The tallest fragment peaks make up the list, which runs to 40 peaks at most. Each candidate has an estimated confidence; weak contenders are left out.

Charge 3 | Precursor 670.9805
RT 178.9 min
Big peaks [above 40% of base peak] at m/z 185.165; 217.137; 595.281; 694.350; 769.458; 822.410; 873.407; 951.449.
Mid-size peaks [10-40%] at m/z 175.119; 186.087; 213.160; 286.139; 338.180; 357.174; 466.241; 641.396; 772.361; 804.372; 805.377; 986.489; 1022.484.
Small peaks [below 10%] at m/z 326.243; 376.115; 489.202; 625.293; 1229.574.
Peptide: MLDEMLAANAEQVEQYR (confidence 0.99)
Formula: C84H135N23O30S2
Matched intensity: 58%
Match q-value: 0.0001
Protein match: Aspartyl/glutamyl-tRNA(Asn/Gln) amidotransferase subunit B (gatB, Q88PC0)
Neutral mass: 2009.920 Da
Ions assigned: y4 (595.281) | y6 (822.410) | y5 (694.350) | a2 (217.137) | y7 (951.449) | y3 (466.241) | y1 (175.119) | y6-NH3 (805.377) | b7 (804.372) | y8 (1022.484) | y2 (338.180) | internal-AN (186.087) | internal-DEM (376.115) | b4 (489.202)
Another precursor seems to contribute: IGDALTFFSSER, charge 2, m/z 671.84; its peaks: b3 (286.139) | b4 (357.174) | y5 (625.293) | y6 (772.361) | y7 (873.407) | y8 (986.489) | y11 (1229.574)

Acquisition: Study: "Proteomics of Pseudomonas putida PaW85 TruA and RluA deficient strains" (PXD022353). Organism(s): Pseudomonas putida KT2440. The sample: strain: PaW85 (KT2440 isogenic); material: whole cells; genotype: wild type; medium: M9 glucose + casamino acids; time: mid-log phase. Digest: trypsin. The instrument was LTQ Orbitrap XL.